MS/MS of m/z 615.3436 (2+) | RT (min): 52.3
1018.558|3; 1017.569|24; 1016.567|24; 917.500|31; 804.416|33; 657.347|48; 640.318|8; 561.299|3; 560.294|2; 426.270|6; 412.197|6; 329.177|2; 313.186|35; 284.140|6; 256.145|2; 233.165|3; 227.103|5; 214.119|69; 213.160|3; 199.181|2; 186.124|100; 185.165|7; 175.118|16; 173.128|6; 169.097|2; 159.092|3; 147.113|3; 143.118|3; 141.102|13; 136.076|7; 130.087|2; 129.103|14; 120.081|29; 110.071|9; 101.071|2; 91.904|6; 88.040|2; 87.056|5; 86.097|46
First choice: [+57.0215]-GVVLFPWQAR (prob. 70%); anything else (prob. 30%)
Observed mass: 1228.673 Da
Peak assignments:
y1	175.118
y4	560.294
y5	657.347
y5 2+	329.177
y6	804.416
y7	917.500
y8	1016.567
b2	214.119
b3	313.186
b4	426.270
y5-NH3	640.318
a1	87.056
a2	186.124
internal VL-CO	185.165
internal VL	213.160
internal PW-CO	256.145
internal PW	284.140
internal PWQ	412.197
L/I immonium	86.097
Q immonium	101.071
F immonium	120.081
W immonium	159.092
y8 M+1	1017.569

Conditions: In terms of species, the sample is from Homo sapiens. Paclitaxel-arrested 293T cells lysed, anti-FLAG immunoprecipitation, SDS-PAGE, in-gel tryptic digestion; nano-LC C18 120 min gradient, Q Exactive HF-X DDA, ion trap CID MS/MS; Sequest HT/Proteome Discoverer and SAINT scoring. Sample conditions: strain: HEK293T; material: cells; treatment: paclitaxel (mitotic arrest); time: mitosis; medium: DMEM with 10% fetal bovine serum; extract: anti-FLAG immunoprecipitation, in-gel digest. The enzyme used for digestion was trypsin. Ion dissociation was performed by HCD.